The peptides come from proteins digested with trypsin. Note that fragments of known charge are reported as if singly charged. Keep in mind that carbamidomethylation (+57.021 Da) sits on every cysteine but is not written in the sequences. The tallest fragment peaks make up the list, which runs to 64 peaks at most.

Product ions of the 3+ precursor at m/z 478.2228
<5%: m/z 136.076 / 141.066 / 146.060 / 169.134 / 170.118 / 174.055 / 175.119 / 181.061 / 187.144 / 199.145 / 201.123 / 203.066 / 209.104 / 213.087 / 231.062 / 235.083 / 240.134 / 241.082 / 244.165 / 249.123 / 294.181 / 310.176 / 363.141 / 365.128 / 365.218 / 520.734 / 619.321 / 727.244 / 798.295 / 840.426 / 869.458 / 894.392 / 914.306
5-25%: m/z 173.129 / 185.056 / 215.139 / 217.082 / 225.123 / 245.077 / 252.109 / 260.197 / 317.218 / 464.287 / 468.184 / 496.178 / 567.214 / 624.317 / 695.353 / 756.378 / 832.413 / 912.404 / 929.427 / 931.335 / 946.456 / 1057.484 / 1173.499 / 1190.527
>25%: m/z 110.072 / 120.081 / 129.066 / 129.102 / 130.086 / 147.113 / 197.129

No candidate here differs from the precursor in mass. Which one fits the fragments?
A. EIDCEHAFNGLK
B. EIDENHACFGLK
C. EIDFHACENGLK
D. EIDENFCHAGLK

Answer: B (EIDENHACFGLK).

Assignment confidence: 99%
What each peak is: immonium H (110.072) | immonium F (120.081) | y1-H2O (129.102) | y1-NH3 (130.086) | y1 (147.113) | internal-HA (209.104) | a2 (215.139) | internal-DE-CO (217.082) | b2-H2O (225.123) | internal-DE (245.077) | internal-NH (252.109) | y2 (260.197) | y3 (317.218) | internal-CFG (365.128) | y4 (464.287) | internal-DENH (496.178) | y5 (624.317) | y6 (695.353) | y7 (832.413) | y8-NH3 (929.427) | y8 (946.456) | y9-H2O (1057.484) | y10-NH3 (1173.499) | y10 (1190.527)